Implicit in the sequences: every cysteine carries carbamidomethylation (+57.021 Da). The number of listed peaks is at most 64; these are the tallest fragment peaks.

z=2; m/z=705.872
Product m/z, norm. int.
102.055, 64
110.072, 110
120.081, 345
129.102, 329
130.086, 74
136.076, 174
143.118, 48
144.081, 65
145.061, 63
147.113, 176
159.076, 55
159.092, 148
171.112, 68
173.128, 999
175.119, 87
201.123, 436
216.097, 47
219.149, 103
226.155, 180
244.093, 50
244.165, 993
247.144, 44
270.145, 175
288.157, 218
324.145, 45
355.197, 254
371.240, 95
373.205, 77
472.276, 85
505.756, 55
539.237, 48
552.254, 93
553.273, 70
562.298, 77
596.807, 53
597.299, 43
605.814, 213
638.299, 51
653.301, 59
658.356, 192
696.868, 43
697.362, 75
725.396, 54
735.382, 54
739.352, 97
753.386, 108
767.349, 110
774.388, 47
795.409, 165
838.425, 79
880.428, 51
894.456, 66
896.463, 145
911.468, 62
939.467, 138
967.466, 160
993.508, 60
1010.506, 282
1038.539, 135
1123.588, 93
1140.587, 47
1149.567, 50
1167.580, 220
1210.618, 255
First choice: SLSLNTHWVEPK (prob. 99%)
Mods: none
Elemental formula: C64H99N17O19
Theoretical neutral mass: 1409.7303 Da
Observed mass: 1409.729 Da
Cleavage: one end was not made by the enzyme
Ion assignments:
E immonium 102.055
H immonium 110.072
y1-H2O 129.102
y1-NH3 130.086
y1 147.113
W immonium 159.092
a2 173.128
b2 201.123
internal NT 216.097
y2-H2O 226.155
y2 244.165
b3-H2O 270.145
b3 288.157
internal HW 324.145
y3-H2O 355.197
y3 373.205
y4 472.276
y8++ 505.756
internal NTHW 539.237
internal HWVE 552.254
y9++ 562.298
y10-H2O++ 596.807
y10-NH3++ 597.299
y10++ 605.814
y5 658.356
parent-H2O++ 696.868
parent-NH3++ 697.362
a7 725.396
b7-H2O 735.382
b7 753.386
y6 795.409
y7 896.463
a8 911.468
b8 939.467
y8 1010.506
b9 1038.539
y9 1123.588
b10-H2O 1149.567
b10 1167.580
y10 1210.618

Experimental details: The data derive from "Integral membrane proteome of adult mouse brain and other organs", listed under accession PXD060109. In terms of species, the sample is from Mus musculus. Recorded for this sample: genotype: wild type; material: intestine; extract: integral membrane fraction (carbonate-extracted); time: adult. The protease used was trypsin.